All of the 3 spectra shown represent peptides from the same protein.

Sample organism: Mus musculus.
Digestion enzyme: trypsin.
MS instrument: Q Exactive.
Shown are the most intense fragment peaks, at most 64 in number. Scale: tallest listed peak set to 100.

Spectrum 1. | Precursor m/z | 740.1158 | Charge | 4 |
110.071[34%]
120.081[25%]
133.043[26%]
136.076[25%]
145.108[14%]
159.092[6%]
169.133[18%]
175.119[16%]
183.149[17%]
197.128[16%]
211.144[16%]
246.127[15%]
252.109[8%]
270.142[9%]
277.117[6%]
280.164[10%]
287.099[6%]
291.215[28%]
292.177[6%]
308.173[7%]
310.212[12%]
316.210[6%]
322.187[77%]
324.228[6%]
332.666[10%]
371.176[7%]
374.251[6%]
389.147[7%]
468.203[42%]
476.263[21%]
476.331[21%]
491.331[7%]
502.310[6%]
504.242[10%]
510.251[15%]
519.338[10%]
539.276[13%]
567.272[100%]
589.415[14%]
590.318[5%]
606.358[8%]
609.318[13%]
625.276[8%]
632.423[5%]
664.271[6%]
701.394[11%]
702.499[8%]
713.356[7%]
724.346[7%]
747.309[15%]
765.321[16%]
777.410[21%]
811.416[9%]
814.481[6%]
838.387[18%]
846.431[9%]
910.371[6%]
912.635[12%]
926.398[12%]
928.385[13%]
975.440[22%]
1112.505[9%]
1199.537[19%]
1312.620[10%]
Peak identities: 175.12 y1 +R | 322.19 y2 +F | 625.28 y5 +MGD | 724.35 y6 +V | 838.39 y7 +N | 975.44 y8 +H | 1112.51 y9 +H | 1199.54 y10 +S | 1312.62 y11 +L | 713.36 y12^2 +L | 811.42 y14^2 +PV | 308.17 b1 +[+144.1021]-Y | 468.20 b2 +C[+57.0215] | 567.27 b3 +V | 777.41 b5 +PL | 539.28 a3 | 169.13 internal VP-CO | 183.15 internal PL-CO | 197.13 internal VP | 211.14 internal PL | 252.11 internal HN | 287.10 internal DGN | 310.21 internal VPL | 371.18 internal PLC[+57.0215] | 389.15 internal C[+57.0215]ID | 110.07 imm. H | 120.08 imm. F | 133.04 imm. C(cam) | 136.08 imm. Y | 145.11 cleaved tag
Possible sequences: {"[+144.1021]-YC[+57.0215]VPLC[+57.0215]IDGNPVLLSHHNVMGDFR": "99%"}

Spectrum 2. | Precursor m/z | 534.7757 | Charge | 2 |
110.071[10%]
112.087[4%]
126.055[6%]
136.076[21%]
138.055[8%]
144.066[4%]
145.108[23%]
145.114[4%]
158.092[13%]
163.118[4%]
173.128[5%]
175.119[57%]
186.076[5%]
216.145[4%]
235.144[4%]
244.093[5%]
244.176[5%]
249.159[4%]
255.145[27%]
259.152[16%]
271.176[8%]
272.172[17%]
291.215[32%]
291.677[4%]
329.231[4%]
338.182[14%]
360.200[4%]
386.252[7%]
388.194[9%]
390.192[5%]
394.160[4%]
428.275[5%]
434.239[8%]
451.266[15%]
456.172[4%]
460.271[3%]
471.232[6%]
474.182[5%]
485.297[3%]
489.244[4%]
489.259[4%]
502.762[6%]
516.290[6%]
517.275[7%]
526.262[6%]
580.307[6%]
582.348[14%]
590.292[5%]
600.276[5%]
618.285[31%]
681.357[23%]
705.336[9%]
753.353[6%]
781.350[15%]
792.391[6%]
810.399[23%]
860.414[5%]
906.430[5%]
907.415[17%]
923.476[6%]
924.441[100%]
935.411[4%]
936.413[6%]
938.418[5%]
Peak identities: 175.12 y1 +R | 451.27 y3 +YL | 580.31 y4 +E | 681.36 y5 +T | 810.40 y6 +E | 259.15 b1 +[+144.1021]-N | 388.19 b2 +E | 489.24 b3 +T | 618.29 b4 +E | 781.35 b5 +Y | 158.09 y1-NH3 | 271.18 y2-NH3 | 434.24 y3-NH3 | 792.39 y6-H2O | 471.23 b3-H2O | 600.28 b4-H2O | 360.20 a2 | 590.29 a4 | 753.35 a5 | 526.26 precursor-NH3^2 | 394.16 internal TEY | 112.09 imm. R-NH3 | 136.08 imm. Y | 145.11 cleaved tag
Possible sequences: {"[+144.1021]-NETEYLR": "99%"}

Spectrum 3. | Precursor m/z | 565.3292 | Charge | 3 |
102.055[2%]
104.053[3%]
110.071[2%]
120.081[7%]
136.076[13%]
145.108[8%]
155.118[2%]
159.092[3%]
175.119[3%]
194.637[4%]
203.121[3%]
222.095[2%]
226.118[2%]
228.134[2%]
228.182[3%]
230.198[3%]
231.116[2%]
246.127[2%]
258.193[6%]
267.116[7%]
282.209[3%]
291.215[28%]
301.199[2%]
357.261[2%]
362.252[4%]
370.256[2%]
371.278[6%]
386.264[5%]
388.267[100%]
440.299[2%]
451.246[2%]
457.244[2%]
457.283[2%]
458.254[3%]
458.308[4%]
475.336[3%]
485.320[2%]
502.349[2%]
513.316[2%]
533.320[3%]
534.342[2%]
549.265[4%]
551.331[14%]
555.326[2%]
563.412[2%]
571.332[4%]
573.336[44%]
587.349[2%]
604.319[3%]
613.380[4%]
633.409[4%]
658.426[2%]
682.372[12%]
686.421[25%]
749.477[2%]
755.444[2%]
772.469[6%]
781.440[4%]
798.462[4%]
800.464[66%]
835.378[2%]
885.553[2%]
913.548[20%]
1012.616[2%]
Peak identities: 291.22 y1 +K[+144.1021] | 388.27 y2 +P | 194.64 y2^2 | 551.33 y3 +Y | 682.37 y4 +M | 781.44 y5 +V | 258.19 b1 +[+144.1021]-I | 371.28 b2 +L | 458.31 b3 +S | 573.34 b4 +D | 686.42 b5 +L | 800.46 b6 +N | 913.55 b7 +L | 1012.62 b8 +V | 370.26 y2-H2O | 533.32 y3-H2O | 440.30 b3-H2O | 555.33 b4-H2O | 230.20 a1 | 658.43 a5 | 772.47 a6 | 885.55 a7 | 203.12 internal VM-CO | 228.13 internal LN | 231.12 internal VM | 104.05 imm. M | 136.08 imm. Y | 145.11 cleaved tag
Possible sequences: {"[+144.1021]-ILSDLNLVMYPK[+144.1021]": "99%"}

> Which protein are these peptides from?
F-actin-capping protein subunit alpha-3 (Capza3, P70190).

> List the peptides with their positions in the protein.
YCVPLCIDGNPVLLSHHNVMGDFR (59-82), NETEYLR (112-118), ILSDLNLVMYPK (272-283).

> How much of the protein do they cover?
43 out of 299 residues (14%).